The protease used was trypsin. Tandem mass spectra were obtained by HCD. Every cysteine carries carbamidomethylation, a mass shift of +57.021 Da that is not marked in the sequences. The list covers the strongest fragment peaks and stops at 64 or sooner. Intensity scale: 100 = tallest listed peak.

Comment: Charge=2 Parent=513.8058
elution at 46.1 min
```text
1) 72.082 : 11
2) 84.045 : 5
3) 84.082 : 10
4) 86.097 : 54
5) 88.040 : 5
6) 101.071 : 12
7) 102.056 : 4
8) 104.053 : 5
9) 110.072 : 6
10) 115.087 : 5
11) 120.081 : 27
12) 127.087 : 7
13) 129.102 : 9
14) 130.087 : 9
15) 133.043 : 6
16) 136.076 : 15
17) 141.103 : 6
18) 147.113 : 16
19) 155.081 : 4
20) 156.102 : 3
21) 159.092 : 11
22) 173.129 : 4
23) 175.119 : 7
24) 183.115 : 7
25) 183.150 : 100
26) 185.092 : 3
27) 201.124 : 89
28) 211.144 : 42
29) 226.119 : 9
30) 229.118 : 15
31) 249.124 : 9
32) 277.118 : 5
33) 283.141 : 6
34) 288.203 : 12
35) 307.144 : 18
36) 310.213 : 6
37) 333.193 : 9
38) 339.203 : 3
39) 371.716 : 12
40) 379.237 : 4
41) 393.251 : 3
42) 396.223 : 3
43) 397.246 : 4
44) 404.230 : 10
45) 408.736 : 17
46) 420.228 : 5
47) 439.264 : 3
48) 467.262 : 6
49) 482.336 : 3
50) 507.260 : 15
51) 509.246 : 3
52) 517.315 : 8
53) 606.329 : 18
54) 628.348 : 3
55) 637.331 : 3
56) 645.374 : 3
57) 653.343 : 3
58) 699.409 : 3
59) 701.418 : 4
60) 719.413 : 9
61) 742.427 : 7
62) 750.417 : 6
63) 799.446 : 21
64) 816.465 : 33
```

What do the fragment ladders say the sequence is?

The precursor, m/z 513.8058 with charge state 2+, has neutral mass 1025.597 Da.

With water plus a proton (19.018) as the starting point, the y ladder from the C-terminus reads:
y1 147.113: +128.095 = K
y2 307.144: +160.031 = C(+57.02)
y3 420.228: +113.084 = L/I
y4 507.260: +87.032 = S
y5 606.329: +99.069 = V
y6 719.413: +113.084 = L/I
y7 816.465: +97.052 = P
From the last y ion to the whole peptide (MH+): 210.14 = possibly L/I + P (order not shown)

Reading, N- to C-terminus: <gap 210.14>PLVSLCK (unresolved stretches are given as masses). Mass does not tell L from I, so L stands for either.

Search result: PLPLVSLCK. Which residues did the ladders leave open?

PL accounts for the 210.14 gap (calc. 210.137).
The peptide's calculated mass is 1025.594 Da.

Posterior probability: 0.99
Labelled peaks: V immonium = 72.082, K-NH3 immonium = 84.082, L/I immonium = 86.097, y1-H2O = 129.102, y1-NH3 = 130.087, C(cam) immonium = 133.043, y1 = 147.113, internal-SL-CO = 173.129, internal-SL-H2O = 183.115, a2 = 183.150, internal-SL = 201.124, b2 = 211.144, y2 = 307.144, internal-PLV = 310.213, internal-PLVS = 397.246, y7(2+) = 408.736, y3 = 420.228, y4 = 507.260, y5 = 606.329, y6 = 719.413, y7-NH3 = 799.446, y7 = 816.465